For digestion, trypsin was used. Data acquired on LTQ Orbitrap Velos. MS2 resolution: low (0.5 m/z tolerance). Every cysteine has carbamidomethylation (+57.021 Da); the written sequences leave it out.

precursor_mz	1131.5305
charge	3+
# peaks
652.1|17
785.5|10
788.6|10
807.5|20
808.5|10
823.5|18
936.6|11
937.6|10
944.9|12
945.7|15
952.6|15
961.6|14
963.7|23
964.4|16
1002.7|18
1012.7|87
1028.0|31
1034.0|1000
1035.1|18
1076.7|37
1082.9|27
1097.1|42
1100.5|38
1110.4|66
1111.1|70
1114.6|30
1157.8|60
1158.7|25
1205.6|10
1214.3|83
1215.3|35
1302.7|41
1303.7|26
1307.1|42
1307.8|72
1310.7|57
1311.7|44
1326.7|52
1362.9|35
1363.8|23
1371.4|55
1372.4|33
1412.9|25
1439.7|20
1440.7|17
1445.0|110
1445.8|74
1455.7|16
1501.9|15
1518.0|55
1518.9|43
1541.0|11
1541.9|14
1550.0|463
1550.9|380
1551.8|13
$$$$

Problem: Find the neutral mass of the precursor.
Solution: By the relation M = (m/z − 1.00728) × 3, M is 3391.570 Da.

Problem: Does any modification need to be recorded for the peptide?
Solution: Yes, the peptide carries oxidation on M2 and oxidation on M5.

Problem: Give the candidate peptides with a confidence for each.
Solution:
1. FM(+15.99)PIM(+15.99)QWLYFDALECLPEDKEVLTEDK (confident, 98%)

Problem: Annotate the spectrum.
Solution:
963.7 y23^3
1157.8 y19^2
1214.3 y20^2
1302.7 y11
1303.7 y11 13C
1307.1 y21^2
1445.0 y23^2
1550.0 y25^2

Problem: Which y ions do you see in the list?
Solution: y11, y19, y20, y21, y23 and y25.

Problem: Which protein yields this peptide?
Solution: Ubiquitin-like modifier-activating enzyme 1 (UBA1, P22314), residues 417 to 443.

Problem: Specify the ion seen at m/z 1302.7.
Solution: m/z 1302.7 is labelled y11, which refers to the last 11 residues (PEDKEVLTEDK), charge 1+.

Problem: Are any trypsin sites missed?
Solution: Yes: after K20 (1 in all).